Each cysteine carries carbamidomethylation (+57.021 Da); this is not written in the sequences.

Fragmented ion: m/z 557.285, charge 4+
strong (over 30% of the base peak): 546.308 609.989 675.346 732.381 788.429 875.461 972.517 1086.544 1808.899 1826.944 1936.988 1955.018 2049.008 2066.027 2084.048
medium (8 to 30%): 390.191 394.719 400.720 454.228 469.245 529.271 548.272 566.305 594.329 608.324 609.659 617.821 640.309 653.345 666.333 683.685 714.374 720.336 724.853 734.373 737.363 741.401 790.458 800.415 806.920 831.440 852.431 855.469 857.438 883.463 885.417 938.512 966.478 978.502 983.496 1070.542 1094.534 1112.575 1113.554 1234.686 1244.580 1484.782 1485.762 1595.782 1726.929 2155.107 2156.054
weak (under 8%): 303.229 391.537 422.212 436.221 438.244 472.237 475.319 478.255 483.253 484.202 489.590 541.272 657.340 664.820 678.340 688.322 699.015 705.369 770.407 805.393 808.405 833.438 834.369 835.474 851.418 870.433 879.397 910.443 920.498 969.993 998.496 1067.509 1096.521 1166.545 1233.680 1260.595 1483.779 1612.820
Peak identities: 546.308 (y4), 675.346 (y5), 788.429 (y6), 394.719 (y6(2+)), 875.461 (y7), 438.244 (y7(2+)), 972.517 (y8), 1086.544 (y9), 1483.779 (y12), 1612.820 (y13), 806.920 (y13(2+)), 1826.944 (y15), 609.659 (y15(3+)), 1955.018 (y16), 2084.048 (y17), 2155.107 (y18), 1808.899 (b16), 529.271 (y4-17), 657.340 (y5-18), 770.407 (y6-18), 857.438 (y7-18), 478.255 (y8-17(2+)), 608.324 (y10-18(2+)), 1595.782 (y13-17), 1936.988 (y16-18), 2066.027 (y17-18), 484.202 (b5-17), 609.989 (y15(3+) M+1), 1484.782 (y12 M+1)
Top hit: AAEQTLEHLFNPSLEQDKR
Certainty: 0.99
Monoisotopic mass: 2225.1077 Da | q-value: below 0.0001 | Residues whose order the peaks leave open: T5-L6, H8-F10, D17-R19

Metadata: The sample was obtained from Phytophthora nicotianae. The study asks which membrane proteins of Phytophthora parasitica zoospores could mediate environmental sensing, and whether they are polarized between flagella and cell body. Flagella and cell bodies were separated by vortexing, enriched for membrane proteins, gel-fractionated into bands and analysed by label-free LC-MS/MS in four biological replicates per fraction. Sample conditions: material: zoospore flagella membrane fraction; time: zoospore stage; medium: V8 liquid medium, then 2% water agar for 7 days, zoospores released in water; extract: membrane-enriched (Mem-PER), SDS-PAGE gel band in-gel tryptic digest. The digesting enzyme was trypsin. Data were collected on timsTOF Pro.